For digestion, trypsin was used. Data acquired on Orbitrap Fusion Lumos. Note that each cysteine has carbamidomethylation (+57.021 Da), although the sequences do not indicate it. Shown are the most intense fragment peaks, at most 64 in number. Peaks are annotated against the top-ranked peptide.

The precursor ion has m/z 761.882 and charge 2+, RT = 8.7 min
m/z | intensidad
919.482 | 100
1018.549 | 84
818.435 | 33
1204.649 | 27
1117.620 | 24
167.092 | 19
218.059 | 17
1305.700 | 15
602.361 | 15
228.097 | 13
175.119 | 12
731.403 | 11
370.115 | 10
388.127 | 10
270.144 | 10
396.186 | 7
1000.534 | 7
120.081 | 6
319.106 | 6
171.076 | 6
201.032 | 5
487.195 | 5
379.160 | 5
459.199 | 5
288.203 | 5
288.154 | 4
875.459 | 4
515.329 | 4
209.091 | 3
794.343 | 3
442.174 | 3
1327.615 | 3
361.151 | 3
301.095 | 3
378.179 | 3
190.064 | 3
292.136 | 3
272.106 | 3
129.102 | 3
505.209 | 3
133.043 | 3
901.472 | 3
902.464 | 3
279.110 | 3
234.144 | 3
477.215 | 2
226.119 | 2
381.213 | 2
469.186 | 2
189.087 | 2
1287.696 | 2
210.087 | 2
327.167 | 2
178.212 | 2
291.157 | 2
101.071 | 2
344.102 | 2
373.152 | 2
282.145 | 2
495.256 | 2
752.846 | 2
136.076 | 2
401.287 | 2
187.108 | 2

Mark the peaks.
y1 +R = 175.119 | y2 +I = 288.203 | y3 +I = 401.287 | y4 +N = 515.329 | y5 +S = 602.361 | y6 +E = 731.403 | y7 +S = 818.435 | y8 +T = 919.482 | y9 +V = 1018.549 | y10 +V = 1117.620 | y11 +S = 1204.649 | y12 +T = 1305.700 | b2 +GC = 218.059 | b3 +T = 319.106 | b5 +SV = 505.209 | y8-H2O = 901.472 | y8-NH3 = 902.464 | y9-H2O = 1000.534 | y12-H2O = 1287.696 | b3-H2O = 301.095 | b4-H2O = 388.127 | b5-H2O = 487.195 | a2 = 190.064 | a5 = 477.215 | internal-TS-H2O = 171.076 | internal-SV = 187.108 | internal-TS = 189.087 | internal-TSV-H2O = 270.144 | internal-TSV = 288.154 | imm. C(cam) = 133.043

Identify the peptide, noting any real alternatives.
GCTSVVTSESNIIR 99%

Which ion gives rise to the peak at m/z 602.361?
At m/z 602.361 the ion is y5, which denotes the last 5 residues (SNIIR), charge 1+.